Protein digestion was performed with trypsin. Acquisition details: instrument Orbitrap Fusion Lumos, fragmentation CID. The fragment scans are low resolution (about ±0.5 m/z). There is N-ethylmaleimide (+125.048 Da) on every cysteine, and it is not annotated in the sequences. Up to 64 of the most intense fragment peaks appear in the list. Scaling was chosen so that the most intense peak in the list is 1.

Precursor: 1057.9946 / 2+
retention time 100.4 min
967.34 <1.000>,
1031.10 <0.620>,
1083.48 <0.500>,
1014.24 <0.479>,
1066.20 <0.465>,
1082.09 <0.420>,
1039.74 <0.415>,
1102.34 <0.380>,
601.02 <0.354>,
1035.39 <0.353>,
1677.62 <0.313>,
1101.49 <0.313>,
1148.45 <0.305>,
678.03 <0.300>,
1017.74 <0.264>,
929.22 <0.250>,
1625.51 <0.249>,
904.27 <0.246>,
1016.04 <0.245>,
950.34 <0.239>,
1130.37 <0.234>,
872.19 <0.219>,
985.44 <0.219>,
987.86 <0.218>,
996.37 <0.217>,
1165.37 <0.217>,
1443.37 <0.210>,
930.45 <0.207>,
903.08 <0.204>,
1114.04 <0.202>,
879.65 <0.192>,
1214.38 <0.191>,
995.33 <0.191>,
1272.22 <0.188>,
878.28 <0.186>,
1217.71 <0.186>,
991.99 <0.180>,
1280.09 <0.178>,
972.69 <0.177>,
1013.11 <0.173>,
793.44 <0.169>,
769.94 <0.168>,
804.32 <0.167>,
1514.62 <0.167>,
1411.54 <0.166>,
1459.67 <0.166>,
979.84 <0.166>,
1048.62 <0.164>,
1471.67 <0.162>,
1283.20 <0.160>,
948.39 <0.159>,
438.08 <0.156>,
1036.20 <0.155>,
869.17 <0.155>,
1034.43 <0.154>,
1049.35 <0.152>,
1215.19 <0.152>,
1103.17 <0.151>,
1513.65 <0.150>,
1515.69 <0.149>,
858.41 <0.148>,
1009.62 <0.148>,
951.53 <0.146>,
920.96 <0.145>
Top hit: EQIIDDWLATQ[Deamidated]EAYYQK (confidence 0.90)
Mods: deamidation on Q11
Monoisotopic mass: 2113.9844 Da
Intensity explained: 26%
Backbone bonds with an ion: 6 of 16
Neutral mass: 2113.975 Da
Stretches of unproven order: E1-Q2, I3-L8, T10-E12, Y15-K17
Labelled peaks: y3 at 438.08 | y4 at 601.02 | a7 at 872.19 | y15++ at 929.22 | b8-H2O at 995.33 | b8-NH3 at 996.37 | y8 at 1031.10 | precursor-H2O++ at 1048.62 | b9-H2O at 1066.20 | y9 at 1102.34 | y9 isotope at 1103.17 | b12 at 1443.37 | b13 at 1514.62 | b13 isotope at 1515.69 | b14 at 1677.62